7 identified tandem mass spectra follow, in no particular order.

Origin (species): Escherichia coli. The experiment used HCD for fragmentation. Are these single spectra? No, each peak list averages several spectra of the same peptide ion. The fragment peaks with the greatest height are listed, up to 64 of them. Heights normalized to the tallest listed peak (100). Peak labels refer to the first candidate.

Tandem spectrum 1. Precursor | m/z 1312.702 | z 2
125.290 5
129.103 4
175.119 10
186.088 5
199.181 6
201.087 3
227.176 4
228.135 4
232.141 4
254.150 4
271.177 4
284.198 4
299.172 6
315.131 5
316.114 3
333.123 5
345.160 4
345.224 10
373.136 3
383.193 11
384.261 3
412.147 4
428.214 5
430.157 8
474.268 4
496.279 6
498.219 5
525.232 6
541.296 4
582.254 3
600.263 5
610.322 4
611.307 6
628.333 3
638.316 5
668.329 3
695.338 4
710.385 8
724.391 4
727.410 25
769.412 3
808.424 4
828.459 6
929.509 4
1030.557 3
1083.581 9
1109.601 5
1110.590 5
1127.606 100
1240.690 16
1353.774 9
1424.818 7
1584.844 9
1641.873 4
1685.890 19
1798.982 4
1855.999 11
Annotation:
y1 +R	175.119
y2 +G	232.141
y3 +I	345.224
y4 +E	474.268
y7 +PGV	727.410
y8 +T	828.459
y9 +T	929.509
y10 +T	1030.557
y11 +P	1127.606
y12 +I	1240.690
y13 +L	1353.774
y14 +A	1424.818
y15 +C[+57.0215]	1584.844
y16 +T	1685.890
y17 +I	1798.982
y18 +G	1855.999
b2 +LL	227.176
b3 +G	284.198
b6 +GAE	541.296
b8 +DL	769.412
y7-NH3	710.385
y11-H2O	1109.601
y11-NH3	1110.590
b7-H2O	638.316
b9-H2O	808.424
a2	199.181
int(GGA)	186.088
int(AE)	201.087
int(LGG)	228.135
int(PGV)	254.150
int(LGGA)	299.172
int(GGAE)	315.131
int(AED)	316.114
int(TC[+57.0215]A)	333.123
int(C[+57.0215]AL)	345.160
int(GAED)	373.136
int(PGVE)	383.193
int(PGVEI)	496.279
Leading candidate: LLGGAEDLGITC[+57.0215]ALIPTTTPGVEIGR (confidence 99%)

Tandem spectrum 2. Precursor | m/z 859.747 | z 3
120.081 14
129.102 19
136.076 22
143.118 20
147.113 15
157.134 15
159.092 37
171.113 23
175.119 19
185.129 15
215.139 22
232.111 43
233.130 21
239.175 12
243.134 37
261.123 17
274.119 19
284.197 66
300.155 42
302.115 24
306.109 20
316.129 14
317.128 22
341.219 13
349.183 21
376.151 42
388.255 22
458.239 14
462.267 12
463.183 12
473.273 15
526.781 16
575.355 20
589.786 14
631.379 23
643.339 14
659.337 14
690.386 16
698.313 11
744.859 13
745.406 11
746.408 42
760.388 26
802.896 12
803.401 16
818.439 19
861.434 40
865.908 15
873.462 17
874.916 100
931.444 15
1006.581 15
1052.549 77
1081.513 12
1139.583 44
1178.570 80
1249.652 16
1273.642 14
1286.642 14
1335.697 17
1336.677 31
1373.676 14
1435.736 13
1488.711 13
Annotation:
y1 +R	175.119
y3 +SS	349.183
y4 +I	462.267
y5 +I	575.355
y6 +D	690.386
y7 +Q	818.439
y9 +PH	1052.549
y9 2+	526.781
y10 +S	1139.583
y11 +F	1286.642
y12 +S	1373.676
y13 +D	1488.711
y13 2+	744.859
y15 2+ +PY	874.916
b2 +LA	185.129
b3 +D	300.155
y15-H2O 2+	865.908
b6-H2O	698.313
a2	157.134
int(PYD)	376.151
int(PYDS)	463.183
imm F	120.081
imm Y	136.076
imm W	159.092
Leading candidate: LADWETLPYDSFSPHQDIISSR (confidence 99%)

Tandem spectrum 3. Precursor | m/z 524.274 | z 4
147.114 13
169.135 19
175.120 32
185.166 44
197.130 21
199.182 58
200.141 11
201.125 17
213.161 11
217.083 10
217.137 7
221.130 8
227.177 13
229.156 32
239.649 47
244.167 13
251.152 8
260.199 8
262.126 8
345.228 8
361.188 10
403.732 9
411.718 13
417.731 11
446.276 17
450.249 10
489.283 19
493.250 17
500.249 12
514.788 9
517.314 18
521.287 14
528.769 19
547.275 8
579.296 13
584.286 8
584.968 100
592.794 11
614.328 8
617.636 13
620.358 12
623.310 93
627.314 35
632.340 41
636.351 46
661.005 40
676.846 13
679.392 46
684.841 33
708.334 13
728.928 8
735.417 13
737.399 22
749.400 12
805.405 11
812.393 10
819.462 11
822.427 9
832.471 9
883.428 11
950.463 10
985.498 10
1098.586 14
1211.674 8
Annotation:
y1 +R	175.120
y3 2+ +FR	239.649
y7	822.427
y7 2+	411.718
y8 +Y	985.498
y8 2+	493.250
y9 2+ +A	528.769
y10 2+ +Q	592.794
y12 2+ +PS	684.841
y14 3+ +RD	547.275
y15 3+ +I	584.968
y16 3+ +D	623.310
y17 3+ +L	661.005
b2 +LL	227.177
y7-NH3	805.405
y10-NH3 2+	584.286
y11-H2O 2+	627.314
a2	199.182
int(DIRD)	500.249
Leading candidate: LLDIRDPSQAYSAADFRR (confidence 99%)

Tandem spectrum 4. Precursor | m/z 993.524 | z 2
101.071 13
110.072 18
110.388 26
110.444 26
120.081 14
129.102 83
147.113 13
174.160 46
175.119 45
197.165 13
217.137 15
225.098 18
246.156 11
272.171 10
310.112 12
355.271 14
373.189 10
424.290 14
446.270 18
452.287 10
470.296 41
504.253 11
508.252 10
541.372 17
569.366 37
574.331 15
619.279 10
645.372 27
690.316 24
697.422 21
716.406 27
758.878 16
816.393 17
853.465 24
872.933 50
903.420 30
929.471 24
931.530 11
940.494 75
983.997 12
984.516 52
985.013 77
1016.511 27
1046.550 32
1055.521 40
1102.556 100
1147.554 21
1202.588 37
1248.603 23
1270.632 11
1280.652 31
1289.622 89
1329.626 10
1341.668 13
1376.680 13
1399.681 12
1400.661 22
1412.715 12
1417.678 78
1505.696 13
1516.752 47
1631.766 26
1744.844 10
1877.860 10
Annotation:
y1 +R	175.119
y2 +A	246.156
y4 +SL	446.270
y5 +Q	574.331
y6 +A	645.372
y7 +A	716.406
y8 +H	853.465
y9 +S	940.494
y10 +D	1055.521
y11 +F	1202.588
y12 +S	1289.622
y13 +Q	1417.678
y14 +V	1516.752
y14 2+	758.878
y15 +D	1631.766
y15 2+	816.393
y16 +L	1744.844
y16 2+	872.933
y17 2+ +L	929.471
b3 +KLL	355.271
b4 +D	470.296
b5 +V	569.366
b6 +Q	697.422
b8 +SF	931.530
b9 +D	1046.550
b11 +SH	1270.632
b12 +A	1341.668
b13 +A	1412.715
y13-H2O	1399.681
y13-NH3	1400.661
b4-H2O	452.287
a5	541.372
precursor-H2O 2+	984.516
precursor-NH3 2+	985.013
int(SH)	225.098
imm Q	101.071
imm H	110.072
imm F	120.081
Leading candidate: KLLDVQSFDSHAAQSLAR (confidence 99%)

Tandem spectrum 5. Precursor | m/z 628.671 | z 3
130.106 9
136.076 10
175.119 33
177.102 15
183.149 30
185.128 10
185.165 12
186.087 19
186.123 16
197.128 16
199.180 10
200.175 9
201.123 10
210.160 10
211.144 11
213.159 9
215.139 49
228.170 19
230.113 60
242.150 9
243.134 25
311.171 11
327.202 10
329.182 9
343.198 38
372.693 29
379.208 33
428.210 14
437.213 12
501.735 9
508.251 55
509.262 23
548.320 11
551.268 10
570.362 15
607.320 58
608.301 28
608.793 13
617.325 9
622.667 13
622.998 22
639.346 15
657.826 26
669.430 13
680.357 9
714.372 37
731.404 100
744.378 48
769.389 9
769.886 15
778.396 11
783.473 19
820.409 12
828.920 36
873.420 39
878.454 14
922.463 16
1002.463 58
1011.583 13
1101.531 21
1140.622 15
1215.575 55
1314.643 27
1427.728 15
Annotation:
y1 +R	175.119
y3 +GF	379.208
y4 +E	508.251
y5 +V	607.320
y6 +H	744.378
y6 2+	372.693
y7 +E	873.420
y7 2+	437.213
y8 +E	1002.463
y8 2+	501.735
y9 +V	1101.531
y9 2+	551.268
y10 +N	1215.575
y11 +V	1314.643
y11 2+	657.826
y12 +L	1427.728
y12 2+	714.372
y13 2+ +Q	778.396
y14 2+ +T	828.920
y15 2+ +V	878.454
b2 +KV	228.170
b5 +TQL	570.362
b6 +V	669.430
b7 +N	783.473
b9 +VE	1011.583
b10 +E	1140.622
b11 2+ +H	639.346
y7-H2O 2+	428.210
y13-H2O 2+	769.389
y13-NH3 2+	769.886
y14-NH3 2+	820.409
b2-H2O	210.160
b2-NH3	211.144
a2	200.175
precursor-H2O 3+	622.667
precursor-NH3 3+	622.998
int(LV-CO)	185.165
int(VT)	201.123
int(LV)	213.159
int(TQ)	230.113
int(QL)	242.150
int(VTQ-H2O)	311.171
int(LVN)	327.202
int(VTQ)	329.182
int(TQL)	343.198
y4 M+1	509.262
Leading candidate: KVTQLVNVEEHVEGFR (confidence 99%)

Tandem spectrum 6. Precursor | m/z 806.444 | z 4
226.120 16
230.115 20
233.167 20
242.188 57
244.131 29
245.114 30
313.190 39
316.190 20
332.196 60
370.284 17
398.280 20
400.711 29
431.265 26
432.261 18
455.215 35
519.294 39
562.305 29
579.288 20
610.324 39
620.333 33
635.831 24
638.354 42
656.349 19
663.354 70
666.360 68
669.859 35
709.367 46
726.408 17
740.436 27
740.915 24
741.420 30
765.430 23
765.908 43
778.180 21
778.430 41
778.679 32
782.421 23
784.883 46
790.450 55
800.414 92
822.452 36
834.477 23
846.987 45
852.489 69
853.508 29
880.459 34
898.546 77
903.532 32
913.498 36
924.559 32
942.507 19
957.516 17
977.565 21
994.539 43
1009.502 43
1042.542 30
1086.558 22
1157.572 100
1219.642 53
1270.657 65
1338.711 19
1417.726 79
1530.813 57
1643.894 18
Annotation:
y4	332.196
y5 +V	431.265
y6 +M	562.305
y7 +T	663.354
y8 +H	800.414
y8 2+	400.711
y9 +L	913.498
y10 +E	1042.542
y11 +D	1157.572
y11 2+	579.288
y12 +I	1270.657
y12 2+	635.831
y13 +F	1417.726
y13 2+	709.367
y14 +L	1530.813
y14 2+	765.908
y15 +I	1643.894
y15 2+	822.452
y18 2+ +GNV	957.516
y26 3+	942.507
y28 3+ +GV	994.539
y29 4+ +K	778.180
b2 +LK	242.188
b4 +GV	398.280
b7 +LND	740.436
b9 +LA	924.559
b14 2+	740.915
b15 2+ +V	790.450
b16 2+ +I	846.987
b17 2+ +L	903.532
a4	370.284
b14 2+ M+1	741.420
y29 4+ M+1	778.430
y29 4+ M+2	778.679
Leading candidate: LKGVLNDLAKQEGNVILFIDELHTMVGAGK (confidence 99%)

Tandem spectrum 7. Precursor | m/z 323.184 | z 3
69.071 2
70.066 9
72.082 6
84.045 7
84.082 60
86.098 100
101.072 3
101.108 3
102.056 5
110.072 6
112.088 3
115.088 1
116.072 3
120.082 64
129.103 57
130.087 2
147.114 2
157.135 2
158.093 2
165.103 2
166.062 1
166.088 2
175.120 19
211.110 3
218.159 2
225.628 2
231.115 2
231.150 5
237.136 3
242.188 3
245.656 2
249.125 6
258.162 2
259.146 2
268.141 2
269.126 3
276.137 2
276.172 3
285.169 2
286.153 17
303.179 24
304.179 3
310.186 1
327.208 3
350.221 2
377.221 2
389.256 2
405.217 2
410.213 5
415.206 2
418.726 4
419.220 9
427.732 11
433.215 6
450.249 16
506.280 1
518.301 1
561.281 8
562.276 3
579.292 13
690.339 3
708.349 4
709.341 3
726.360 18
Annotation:
y1 +R	175.120
y2 +Q	303.179
y3 +F	450.249
y3 2+	225.628
y4 +E	579.292
y5 +F	726.360
y6 2+ +K	427.732
b2 +LK	242.188
b3 +F	389.256
b4 +E	518.301
y1-NH3	158.093
y2-H2O	285.169
y2-NH3	286.153
y4-H2O	561.281
y5-H2O	708.349
y5-NH3	709.341
y6-H2O 2+	418.726
y6-NH3 2+	419.220
int(FQ)	276.137
int(KF)	276.172
int(KFE)	405.217
imm E-H2O	84.045
imm K-NH3	84.082
imm L/I	86.098
imm Q	101.072
imm K	101.108
imm E	102.056
imm R-NH3	112.088
imm F	120.082
y2 M+1	304.179
y4-H2O M+1	562.276
Leading candidate: LKFEFQR (confidence 99%)